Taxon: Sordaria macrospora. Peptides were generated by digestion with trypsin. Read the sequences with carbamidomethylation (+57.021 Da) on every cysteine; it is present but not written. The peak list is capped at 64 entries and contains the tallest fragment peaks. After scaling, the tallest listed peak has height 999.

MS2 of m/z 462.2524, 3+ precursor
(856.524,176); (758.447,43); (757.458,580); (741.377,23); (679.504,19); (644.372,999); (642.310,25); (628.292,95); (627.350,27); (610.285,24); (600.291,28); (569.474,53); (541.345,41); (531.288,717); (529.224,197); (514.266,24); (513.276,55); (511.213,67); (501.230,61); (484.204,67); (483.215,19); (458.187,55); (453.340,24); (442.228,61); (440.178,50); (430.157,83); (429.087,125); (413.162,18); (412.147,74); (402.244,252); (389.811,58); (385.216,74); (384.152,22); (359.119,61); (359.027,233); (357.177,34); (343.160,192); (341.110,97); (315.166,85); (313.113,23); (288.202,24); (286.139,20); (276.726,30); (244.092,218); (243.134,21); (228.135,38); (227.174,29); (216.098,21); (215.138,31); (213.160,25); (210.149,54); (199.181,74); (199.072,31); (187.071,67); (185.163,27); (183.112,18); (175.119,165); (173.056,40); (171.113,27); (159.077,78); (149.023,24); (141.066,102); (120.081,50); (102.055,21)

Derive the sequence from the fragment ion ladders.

The precursor m/z of 462.2524 at charge 3+ translates to a neutral mass of 1383.735 Da.

y ions: C-terminus first, starting mass water plus a proton (19.018):
y1 175.119: +156.101 = R
y2 288.202: +113.083 = L/I
y3 402.244: +114.042 = N
y4 531.288: +129.044 = E
y5 644.372: +113.084 = L/I
y6 757.458: +113.086 = L/I
y7 856.524: +99.066 = V
From the end of the y ladder to the whole peptide (MH+): 528.22 = a stretch of undetermined residues

b series, N-terminal residue first, counted from a proton (1.007):
b? 187.071: +186.064 = possibly W, or A + D, or E + G
b? 359.119: +172.048 = possibly D + G
b? 430.157: +71.038 = A
b? 529.224: +99.067 = V
b? 628.292: +99.068 = V
b? 741.377: +113.085 = L/I

From these steps alone: [186.064 Da][172.048 Da]AVVLLENLR. Mass does not tell L from I, so L stands for either.

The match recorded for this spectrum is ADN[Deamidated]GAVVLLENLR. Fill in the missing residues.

186.064 Da is AD, whose residues add up to 186.064.
172.048 Da is N[Deamidated]G, whose residues add up to 172.048.
Peptide mass: 1383.736 Da (calculated).

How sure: 0.95
Fragment assignments: {"y1": 175.119, "y2": 288.202, "y3": 402.244, "y4": 531.288, "y5": 644.372, "y6": 757.458, "y7": 856.524, "b2": 187.071, "b4": 359.119, "b5": 430.157, "b6": 529.224, "b7": 628.292, "b8": 741.377, "y3-NH3": 385.216, "y4-H2O": 513.276, "y4-NH3": 514.266, "y5-NH3": 627.350, "b4-H2O": 341.110, "b5-H2O": 412.147, "b6-H2O": 511.213, "b7-H2O": 610.285, "a2": 159.077, "a6": 501.230, "internal AV": 171.113, "internal N[Deamidated]G": 173.056, "internal VL-CO": 185.163, "internal LL-CO": 199.181, "internal VL": 213.160, "internal LE-CO": 215.138, "internal EN-CO": 216.098, "internal LL": 227.174, "internal NL": 228.135, "internal LE": 243.134, "internal EN": 244.092, "internal N[Deamidated]GAV": 343.160, "internal LEN": 357.177, "imm E": 102.055}